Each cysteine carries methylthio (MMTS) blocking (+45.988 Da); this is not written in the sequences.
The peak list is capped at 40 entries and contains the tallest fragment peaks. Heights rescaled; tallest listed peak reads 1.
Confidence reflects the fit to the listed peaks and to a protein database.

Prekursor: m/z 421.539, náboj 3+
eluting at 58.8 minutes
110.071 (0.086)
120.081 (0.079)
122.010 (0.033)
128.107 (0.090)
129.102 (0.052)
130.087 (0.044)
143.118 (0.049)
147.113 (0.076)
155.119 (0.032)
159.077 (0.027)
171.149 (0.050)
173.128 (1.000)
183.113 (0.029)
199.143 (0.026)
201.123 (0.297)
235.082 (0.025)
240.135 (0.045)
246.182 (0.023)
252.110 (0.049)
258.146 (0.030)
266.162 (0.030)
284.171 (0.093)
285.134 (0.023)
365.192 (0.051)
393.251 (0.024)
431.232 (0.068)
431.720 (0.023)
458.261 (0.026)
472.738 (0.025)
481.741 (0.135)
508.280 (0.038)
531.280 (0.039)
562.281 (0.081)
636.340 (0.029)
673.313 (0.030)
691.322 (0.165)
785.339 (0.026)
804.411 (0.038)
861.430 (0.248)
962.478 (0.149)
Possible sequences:
  LNHLCGADFVK, confident
Mods: only the fixed ones; Formula: C55H87N15O15S2; Calculated monoisotopic mass: 1261.5947 Da; Intensity explained: 17%; Bonds covered: 7 of 10; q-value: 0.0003; Protein match: Phosphoacetylglucosamine mutase (Pgm3, A6I1U8); Protein positions: 245-255; Neutral mass: 1261.595 Da; Order not shown by the fragments: L1-H3, G6-A7
Ion assignments: 110.071 = Imm-H, 120.081 = Imm-F, 129.102 = y1-H2O, 130.087 = y1-NH3, 147.113 = y1, 246.182 = y2, 365.192 = b3, 393.251 = y3, 508.280 = y4, 562.281 = y5-NH3, 636.340 = y6, 785.339 = y7
Likely co-fragmented peptide: TVVTGIEMFHK (3+), giving 201.123 = b2, 284.171 = y2, 458.261 = b5, 691.322 = y5, 804.411 = y6, 861.430 = y7, 962.478 = y8

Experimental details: The sample was obtained from Rattus norvegicus. The digest was prepared with trypsin. Acquisition details: instrument Orbitrap Exploris 480, fragmentation HCD.